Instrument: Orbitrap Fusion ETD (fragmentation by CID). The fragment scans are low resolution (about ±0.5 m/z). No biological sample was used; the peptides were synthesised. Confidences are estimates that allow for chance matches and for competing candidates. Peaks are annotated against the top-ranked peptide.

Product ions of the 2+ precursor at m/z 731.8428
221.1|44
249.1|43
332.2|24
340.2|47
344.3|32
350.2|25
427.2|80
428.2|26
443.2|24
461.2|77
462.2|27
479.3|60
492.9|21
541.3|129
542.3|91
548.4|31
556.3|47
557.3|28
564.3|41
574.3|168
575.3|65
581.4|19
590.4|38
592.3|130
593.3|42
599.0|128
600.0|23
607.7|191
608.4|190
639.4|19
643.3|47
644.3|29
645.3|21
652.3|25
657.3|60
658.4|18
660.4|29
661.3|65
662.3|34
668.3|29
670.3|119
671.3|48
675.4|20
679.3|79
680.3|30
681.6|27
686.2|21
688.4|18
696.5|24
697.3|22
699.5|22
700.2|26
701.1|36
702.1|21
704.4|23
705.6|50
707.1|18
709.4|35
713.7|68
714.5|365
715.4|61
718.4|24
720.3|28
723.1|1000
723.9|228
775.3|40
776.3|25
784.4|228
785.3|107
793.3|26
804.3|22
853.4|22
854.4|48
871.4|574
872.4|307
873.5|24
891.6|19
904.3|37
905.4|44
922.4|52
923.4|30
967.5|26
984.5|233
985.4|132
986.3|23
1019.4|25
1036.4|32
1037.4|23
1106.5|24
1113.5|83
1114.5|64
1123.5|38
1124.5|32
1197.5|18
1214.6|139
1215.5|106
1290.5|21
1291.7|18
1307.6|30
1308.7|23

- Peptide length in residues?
  The peptide has 13 residues.

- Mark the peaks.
  221.1 [a2], 249.1 [b2], 332.2 [b3-H2O], 340.2 [y3], 350.2 [b3], 427.2 [y4], 428.2 [y4 13C], 461.2 [b4-H2O], 479.3 [b4], 541.3 [y5], 564.3 [a5], 574.3 [b5-H2O], 592.3 [b5], 593.3 [b5 13C], 599.0 [y11-H2O(2+)], 607.7 [y11(2+)], 652.3 [y6-H2O], 661.3 [b6-H2O], 662.3 [b6-H2O 13C], 670.3 [y6], 671.3 [y6 13C], 679.3 [b6], 680.3 [b6 13C], 723.1 [prec-H2O(2+)], 775.3 [b7-H2O], 784.4 [y7], 785.3 [y7 13C], 793.3 [b7], 853.4 [y8-H2O], 854.4 [y8-NH3], 871.4 [y8], 872.4 [y8 13C], 904.3 [b8-H2O], 905.4 [b8-NH3], 922.4 [b8], 923.4 [b8 13C], 967.5 [y9-NH3], 984.5 [y9], 985.4 [y9 13C], 1019.4 [b9-NH3], 1036.4 [b9], 1037.4 [b9 13C], 1106.5 [b10-NH3], 1113.5 [y10], 1114.5 [y10 13C], 1123.5 [b10], 1124.5 [b10 13C], 1197.5 [y11-NH3], 1214.6 [y11], 1215.5 [y11 13C], 1290.5 [b12-NH3], 1291.7 [b12-NH3 13C], 1307.6 [b12], 1308.7 [b12 13C]

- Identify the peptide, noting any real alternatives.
  TFTELSNENSALH (prob. 99%)

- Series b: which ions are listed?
  b2, b3, b4, b5, b6, b7, b8, b9, b10 and b12.

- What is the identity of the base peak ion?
  The signal at m/z 723.1 is annotated prec-H2O(2+): the whole peptide after loss of water.